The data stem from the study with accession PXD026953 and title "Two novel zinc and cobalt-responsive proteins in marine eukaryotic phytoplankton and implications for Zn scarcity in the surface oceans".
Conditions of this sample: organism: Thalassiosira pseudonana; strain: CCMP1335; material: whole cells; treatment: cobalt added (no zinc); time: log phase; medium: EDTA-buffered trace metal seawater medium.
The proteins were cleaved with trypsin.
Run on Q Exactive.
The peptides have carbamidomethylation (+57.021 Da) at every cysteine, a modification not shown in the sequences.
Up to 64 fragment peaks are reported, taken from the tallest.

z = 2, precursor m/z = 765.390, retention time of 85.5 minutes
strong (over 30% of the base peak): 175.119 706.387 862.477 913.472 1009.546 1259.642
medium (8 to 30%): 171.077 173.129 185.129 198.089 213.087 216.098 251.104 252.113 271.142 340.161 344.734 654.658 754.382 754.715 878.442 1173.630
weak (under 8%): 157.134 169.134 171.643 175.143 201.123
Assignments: 175.119 -> y(1), 198.089 -> internal QS-H2O, 216.098 -> internal QS, 251.104 -> internal SY, 271.142 -> b(3), 340.161 -> b(4)-H2O, 706.387 -> y(6), 862.477 -> y(8), 1009.546 -> y(9), 1259.642 -> y(11)
Top hit: AAQSYFGVPYGTIR 0.90
Molecular formula: C71H104N18O20; Share of listed intensity explained: 62%; Backbone bonds with an ion: 5 of 13; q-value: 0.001; Source protein: Malate synthase (THAPSDRAFT_26293, B8C648)